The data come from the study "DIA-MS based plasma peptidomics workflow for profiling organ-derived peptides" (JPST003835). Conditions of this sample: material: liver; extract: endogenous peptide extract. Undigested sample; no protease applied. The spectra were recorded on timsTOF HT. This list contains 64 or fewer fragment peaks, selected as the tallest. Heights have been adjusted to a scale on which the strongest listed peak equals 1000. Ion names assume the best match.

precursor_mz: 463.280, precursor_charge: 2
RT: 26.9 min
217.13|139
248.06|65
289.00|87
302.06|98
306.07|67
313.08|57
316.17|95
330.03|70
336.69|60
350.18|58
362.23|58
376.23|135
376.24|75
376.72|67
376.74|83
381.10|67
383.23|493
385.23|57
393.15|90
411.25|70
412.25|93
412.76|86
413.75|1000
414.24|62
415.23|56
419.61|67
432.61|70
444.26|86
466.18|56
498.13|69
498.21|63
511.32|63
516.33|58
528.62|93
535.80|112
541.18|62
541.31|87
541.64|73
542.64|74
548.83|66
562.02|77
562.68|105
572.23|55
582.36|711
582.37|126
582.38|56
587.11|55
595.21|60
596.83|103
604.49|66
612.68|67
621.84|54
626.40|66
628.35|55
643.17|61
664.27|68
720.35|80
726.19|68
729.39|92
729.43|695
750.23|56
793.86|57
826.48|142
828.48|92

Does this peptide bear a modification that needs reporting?
No.

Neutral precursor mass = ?
Result 924.545 Da; calc: (m/z − 1.00728) × 2.

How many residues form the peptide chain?
9 amino acid residues.

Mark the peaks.
ion	m/z
y4	383.23
y5	511.32
y6	582.36
y7	729.43
y8	826.48
y8^2	413.75
b4	415.23
internal PFAK	444.26
internal PFAKP	541.31

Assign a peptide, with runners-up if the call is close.
VPFAKPPLG (99%)

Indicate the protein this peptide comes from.
Liver carboxylesterase 1 (Ces1, Q8VCC2), residues 53 to 61 (shared; other genes: 6).

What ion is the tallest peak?
Assignment for m/z 413.75: y8^2, i.e. the last 8 residues (PFAKPPLG), charge 2+.